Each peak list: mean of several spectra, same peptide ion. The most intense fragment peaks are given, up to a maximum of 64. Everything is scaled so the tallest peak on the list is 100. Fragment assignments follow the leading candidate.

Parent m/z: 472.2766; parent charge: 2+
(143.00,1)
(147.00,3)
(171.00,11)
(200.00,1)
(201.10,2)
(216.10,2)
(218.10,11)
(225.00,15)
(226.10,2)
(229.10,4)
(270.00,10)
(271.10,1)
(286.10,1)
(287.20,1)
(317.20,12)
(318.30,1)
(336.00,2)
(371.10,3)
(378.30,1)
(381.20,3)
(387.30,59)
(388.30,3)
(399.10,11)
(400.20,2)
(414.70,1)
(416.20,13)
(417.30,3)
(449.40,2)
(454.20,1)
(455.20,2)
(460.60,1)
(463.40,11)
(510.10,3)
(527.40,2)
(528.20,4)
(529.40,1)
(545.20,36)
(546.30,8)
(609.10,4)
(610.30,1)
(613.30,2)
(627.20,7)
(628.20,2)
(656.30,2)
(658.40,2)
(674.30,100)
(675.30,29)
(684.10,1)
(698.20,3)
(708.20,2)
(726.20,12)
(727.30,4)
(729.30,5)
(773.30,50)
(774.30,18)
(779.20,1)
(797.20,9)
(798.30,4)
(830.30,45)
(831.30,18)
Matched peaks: y6 (674.30); y7^2 (387.30); y7 (773.30); y8 (830.30); y5 (545.20); y6 isotope (675.30); y7 isotope (774.30); y8 isotope (831.30); y4 (416.20); b7 (726.20); y3 (317.20); y2 (218.10); precursor-18^2 (463.40); b4 (399.10); b2 (171.00); b3 (270.00); b8 (797.20); y5 isotope (546.30); b6 (627.20); b6-18 (609.10); b7 isotope (727.30); b8 isotope (798.30); b5-18 (510.10); y1 (147.00); b4-18 (381.20); a4 (371.10); a7 (698.20); y4 isotope (417.30); b7-18 (708.20); b4 isotope (400.20); b6 isotope (628.20)
Suggested sequence: LGVEEVVAK 99%
Modified residues: none
Formula: C42H74N10O14
Explained intensity: 89%
Protein's organism: Escherichia coli
Stretches of unproven order: none

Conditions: The sample was sourced from Escherichia coli. Tandem mass spectra were obtained by CID. MS2 resolution: low (0.5 m/z tolerance).